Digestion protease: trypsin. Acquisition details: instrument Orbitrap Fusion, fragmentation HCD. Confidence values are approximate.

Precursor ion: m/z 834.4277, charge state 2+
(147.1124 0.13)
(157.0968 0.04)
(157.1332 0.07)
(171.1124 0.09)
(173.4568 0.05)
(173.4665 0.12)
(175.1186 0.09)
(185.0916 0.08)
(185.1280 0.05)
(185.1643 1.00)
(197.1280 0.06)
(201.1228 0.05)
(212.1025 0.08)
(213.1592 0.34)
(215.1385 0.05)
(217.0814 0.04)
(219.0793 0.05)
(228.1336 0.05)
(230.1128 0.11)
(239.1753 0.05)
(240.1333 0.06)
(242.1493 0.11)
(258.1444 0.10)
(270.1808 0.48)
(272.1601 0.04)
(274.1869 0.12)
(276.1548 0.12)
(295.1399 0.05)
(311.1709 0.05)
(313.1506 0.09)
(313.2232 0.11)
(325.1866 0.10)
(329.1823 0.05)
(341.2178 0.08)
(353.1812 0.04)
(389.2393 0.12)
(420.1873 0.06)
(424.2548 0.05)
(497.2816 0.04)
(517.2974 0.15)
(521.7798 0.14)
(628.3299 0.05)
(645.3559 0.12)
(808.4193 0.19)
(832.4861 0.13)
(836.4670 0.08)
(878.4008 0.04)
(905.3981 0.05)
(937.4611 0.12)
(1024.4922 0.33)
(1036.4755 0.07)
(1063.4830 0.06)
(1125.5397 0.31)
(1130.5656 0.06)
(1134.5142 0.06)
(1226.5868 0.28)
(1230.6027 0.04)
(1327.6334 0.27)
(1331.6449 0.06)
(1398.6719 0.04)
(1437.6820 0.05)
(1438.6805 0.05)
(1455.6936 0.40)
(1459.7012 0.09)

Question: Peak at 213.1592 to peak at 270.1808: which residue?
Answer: Peak-to-peak difference 57.0216; matches glycine (G), residue mass 57.0215.

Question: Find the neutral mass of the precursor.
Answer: (m/z − 1.00728) × 2 = 1666.841 Da.

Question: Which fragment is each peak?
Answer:
147.1124,y1
171.1124,int(IG)
185.1643,a2
212.1025,int(GAT-H2O)
213.1592,b2
217.0814,int(SE)
230.1128,int(GAT)
242.1493,int(QI)
258.1444,y2-H2O
270.1808,b3
276.1548,y2
313.2232,a4
341.2178,b4
389.2393,y3
420.1873,int(YQQ)
424.2548,b5-H2O
517.2974,y4
628.3299,y5-NH3
645.3559,y5
808.4193,y6
937.4611,y7
1024.4922,y8
1125.5397,y9
1226.5868,y10
1327.6334,y11
1398.6719,y12
1437.6820,y13-H2O
1438.6805,y13-H2O M+1
1455.6936,y13

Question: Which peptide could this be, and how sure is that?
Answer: {"VIGATTTSEYQQIEK": "confident, 99%"}

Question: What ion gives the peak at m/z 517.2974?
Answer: Ion: y4. m/z: 517.2974. Corresponds to the last 4 residues (QIEK), charge 1+.

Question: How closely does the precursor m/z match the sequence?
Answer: Using the theoretical m/z of 834.4280, one obtains an error of -0.3 ppm.

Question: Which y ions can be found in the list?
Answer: y1, y2, y3, y4, y5, y6, y7, y8, y9, y10, y11, y12 and y13.